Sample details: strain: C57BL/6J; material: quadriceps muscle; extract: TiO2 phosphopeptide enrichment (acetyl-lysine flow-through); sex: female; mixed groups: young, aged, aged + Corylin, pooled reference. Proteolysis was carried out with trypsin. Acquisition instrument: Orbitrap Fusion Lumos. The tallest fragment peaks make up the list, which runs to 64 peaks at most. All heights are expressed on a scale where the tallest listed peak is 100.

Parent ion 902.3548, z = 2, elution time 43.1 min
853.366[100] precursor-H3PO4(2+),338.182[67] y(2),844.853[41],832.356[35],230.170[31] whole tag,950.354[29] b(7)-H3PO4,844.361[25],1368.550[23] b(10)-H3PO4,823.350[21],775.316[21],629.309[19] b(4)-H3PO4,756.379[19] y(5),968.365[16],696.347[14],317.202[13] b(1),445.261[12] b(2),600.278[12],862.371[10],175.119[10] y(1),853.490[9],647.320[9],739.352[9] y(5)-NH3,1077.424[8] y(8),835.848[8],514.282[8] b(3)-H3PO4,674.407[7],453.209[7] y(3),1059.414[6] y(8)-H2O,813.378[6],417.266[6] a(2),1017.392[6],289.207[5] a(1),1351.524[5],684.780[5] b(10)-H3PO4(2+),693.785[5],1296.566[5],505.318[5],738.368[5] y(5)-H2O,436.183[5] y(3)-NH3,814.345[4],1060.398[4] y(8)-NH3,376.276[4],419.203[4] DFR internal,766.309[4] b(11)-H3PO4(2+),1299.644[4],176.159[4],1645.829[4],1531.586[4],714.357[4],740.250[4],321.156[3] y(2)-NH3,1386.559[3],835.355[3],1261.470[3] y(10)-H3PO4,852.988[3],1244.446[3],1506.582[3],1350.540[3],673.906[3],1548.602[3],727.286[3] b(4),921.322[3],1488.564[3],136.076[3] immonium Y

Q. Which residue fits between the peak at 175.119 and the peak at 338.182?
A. The peaks are 163.063 apart, matching tyrosine (Y) with residue mass 163.063.

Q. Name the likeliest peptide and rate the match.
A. [TMT6plex]-SQS[Phospho]DC[Methylthio]GDFRDYR
How sure: 98%

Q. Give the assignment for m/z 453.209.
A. The peak at m/z 453.209 is the ion y(3), which here means the last 3 residues (DYR), charge 1+.